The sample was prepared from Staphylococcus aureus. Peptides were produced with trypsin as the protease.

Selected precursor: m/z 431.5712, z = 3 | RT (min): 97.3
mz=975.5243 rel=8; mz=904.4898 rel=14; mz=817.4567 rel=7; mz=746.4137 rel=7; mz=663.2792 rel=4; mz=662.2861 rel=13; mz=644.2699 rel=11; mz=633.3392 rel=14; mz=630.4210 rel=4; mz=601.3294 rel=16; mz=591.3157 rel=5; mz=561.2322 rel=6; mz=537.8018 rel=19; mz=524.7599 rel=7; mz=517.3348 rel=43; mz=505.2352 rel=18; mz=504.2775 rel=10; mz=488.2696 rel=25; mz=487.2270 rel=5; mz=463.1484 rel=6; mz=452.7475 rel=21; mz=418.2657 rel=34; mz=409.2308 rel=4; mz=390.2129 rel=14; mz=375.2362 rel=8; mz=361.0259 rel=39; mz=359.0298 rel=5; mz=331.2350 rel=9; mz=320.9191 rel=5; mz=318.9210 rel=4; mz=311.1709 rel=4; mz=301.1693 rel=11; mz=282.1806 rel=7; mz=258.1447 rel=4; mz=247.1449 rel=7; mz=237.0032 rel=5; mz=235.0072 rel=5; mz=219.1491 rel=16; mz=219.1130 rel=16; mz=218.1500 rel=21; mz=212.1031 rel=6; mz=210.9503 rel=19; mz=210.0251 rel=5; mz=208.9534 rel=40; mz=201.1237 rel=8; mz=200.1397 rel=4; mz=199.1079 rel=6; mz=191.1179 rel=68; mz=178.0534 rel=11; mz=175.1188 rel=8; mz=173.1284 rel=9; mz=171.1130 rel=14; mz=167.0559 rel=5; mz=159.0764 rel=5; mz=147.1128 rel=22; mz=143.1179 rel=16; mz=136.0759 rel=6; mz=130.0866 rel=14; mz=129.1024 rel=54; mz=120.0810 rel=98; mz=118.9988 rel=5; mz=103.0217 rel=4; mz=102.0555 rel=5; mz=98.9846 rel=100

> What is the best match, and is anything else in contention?
AFVASAIKN(deam)GWK
Conf.: high

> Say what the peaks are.
147.1128,y1
390.2129,y3
505.2352,y4
633.3392,y5
746.4137,y6
817.4567,y7
409.2308,y7++
904.4898,y8
452.7475,y8++
975.5243,y9
488.2696,y9++
537.8018,y10++
219.1130,b2
129.1024,y1-H2O
130.0866,y1-NH3
487.2270,y4-H2O
191.1179,a2
258.1447,internal VAS
120.0810,immonium F

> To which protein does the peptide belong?
pyridoxal kinase (thiD, A0AAU8WME3), residues 239 to 250; the same sequence is also encoded elsewhere (other genes: 3).

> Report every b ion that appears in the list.
b2.

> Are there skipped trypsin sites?
After K8; 1 in total.